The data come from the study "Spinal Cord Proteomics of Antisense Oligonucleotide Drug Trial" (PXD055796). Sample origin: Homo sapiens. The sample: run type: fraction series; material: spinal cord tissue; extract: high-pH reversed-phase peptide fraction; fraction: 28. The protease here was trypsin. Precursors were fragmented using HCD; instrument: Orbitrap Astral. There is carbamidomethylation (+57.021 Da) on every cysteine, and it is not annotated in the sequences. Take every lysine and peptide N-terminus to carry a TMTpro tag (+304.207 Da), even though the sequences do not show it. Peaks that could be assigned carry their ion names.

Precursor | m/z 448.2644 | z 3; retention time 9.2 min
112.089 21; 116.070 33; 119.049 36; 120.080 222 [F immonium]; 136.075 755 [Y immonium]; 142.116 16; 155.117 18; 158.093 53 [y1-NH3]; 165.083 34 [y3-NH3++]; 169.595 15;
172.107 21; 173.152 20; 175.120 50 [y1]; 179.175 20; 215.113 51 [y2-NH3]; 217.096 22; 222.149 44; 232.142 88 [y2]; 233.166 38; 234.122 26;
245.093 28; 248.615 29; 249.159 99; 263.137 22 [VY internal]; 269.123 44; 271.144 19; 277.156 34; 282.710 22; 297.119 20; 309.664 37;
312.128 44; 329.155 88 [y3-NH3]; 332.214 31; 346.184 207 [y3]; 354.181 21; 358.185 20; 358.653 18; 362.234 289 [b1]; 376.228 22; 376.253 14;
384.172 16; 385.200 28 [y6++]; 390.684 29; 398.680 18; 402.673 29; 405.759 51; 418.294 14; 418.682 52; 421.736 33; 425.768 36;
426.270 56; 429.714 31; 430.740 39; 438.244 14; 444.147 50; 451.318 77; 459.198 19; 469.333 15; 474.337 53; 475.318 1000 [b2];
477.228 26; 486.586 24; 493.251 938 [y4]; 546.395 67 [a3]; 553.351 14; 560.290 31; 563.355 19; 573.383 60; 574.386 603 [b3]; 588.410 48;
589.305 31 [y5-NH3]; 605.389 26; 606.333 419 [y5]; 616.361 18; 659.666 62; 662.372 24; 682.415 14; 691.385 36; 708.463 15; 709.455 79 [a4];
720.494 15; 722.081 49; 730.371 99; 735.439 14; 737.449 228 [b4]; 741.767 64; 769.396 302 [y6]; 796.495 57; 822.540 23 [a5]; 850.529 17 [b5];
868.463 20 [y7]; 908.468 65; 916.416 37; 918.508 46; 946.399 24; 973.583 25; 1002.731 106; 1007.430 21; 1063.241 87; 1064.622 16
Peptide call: GIVYIFNGR
Reliability: very high, 99%
Modifications: only the fixed ones
Chemical formula: C57[13C]7H100N14[15N]2O15
Mass error: -1.2 ppm
Explained intensity: 68%
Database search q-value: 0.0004
From protein: Integrin alpha-V (ITGAV, P06756)
Location: 401-409
Observed mass: 1341.771 Da
Order not fixed by the main ion series: none